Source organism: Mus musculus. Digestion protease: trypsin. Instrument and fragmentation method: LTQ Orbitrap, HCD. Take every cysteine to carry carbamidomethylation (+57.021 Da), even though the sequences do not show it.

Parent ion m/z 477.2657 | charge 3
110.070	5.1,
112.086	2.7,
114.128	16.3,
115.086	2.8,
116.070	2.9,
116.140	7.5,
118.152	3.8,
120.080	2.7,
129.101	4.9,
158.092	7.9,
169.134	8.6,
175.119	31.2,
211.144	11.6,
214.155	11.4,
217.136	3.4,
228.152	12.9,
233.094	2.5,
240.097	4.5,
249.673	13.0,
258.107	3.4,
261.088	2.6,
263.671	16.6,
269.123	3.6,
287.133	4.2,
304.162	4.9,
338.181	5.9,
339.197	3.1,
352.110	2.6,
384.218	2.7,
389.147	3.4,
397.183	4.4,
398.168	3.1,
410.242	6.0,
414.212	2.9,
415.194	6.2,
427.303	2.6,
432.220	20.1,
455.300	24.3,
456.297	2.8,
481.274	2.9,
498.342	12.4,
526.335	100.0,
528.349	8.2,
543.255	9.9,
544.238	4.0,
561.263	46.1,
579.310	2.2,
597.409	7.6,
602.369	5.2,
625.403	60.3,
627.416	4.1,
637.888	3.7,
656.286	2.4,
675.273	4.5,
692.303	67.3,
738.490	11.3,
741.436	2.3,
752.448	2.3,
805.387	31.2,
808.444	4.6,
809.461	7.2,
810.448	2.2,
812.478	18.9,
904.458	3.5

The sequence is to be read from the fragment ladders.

The precursor's neutral mass is 1428.775 Da, given m/z 477.2657 and charge 3+.

y series read C-terminus first; origin at water plus a proton (19.018):
y1 175.119: +156.101 = R
y2 304.162: +129.043 = E
y3 432.220: +128.058 = Q
y4 561.263: +129.043 = E
y5 692.303: +131.040 = M
y6 805.387: +113.084 = L/I
y7 904.458: +99.071 = V
What remains between the final y ion and the whole peptide (MH+)? 525.32 = a gap, left open

b ladder, starting at 1.007 for a proton, read from the N-terminus:
b ion 455.300: +454.293 = a gap, left open
b ion 526.335: +71.035 = A
b ion 625.403: +99.068 = V
b ion 738.490: +113.087 = L/I

Putting the steps together: {454.293}AVLMEQER. This is not a full sequence. L is written for L/I.

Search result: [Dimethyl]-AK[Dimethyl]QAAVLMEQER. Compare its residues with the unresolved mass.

[Dimethyl]-AK[Dimethyl]QA accounts for the 454.293 gap (calc. 454.290).
The peptide's calculated mass is 1428.776 Da.

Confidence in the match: 90%
Labelled peaks:
* 526.335 = b(5)
* 692.303 = y(5)
* 625.403 = b(6)
* 561.263 = y(4)
* 175.119 = y(1)
* 805.387 = y(6)
* 455.300 = b(4)
* 432.220 = y(3)
* 263.671 = b(5)²⁺
* 228.152 = b(4)²⁺
* 498.342 = a(5)
* 738.490 = b(7)
* 543.255 = y(4)-H2O
* 158.092 = y(1)-NH3
* 597.409 = a(6)
* 415.194 = y(3)-NH3
* 304.162 = y(2)
* 675.273 = y(5)-NH3
* 240.097 = int EQ-H2O
* 287.133 = y(2)-NH3
* 544.238 = y(4)-NH3
* 904.458 = y(7)
* 258.107 = int EQ
* 389.147 = int MEQ
* 414.212 = y(3)-H2O
* 112.086 = imm. R-NH3
* 261.088 = int ME
* 427.303 = a(4)
* 233.094 = int ME-CO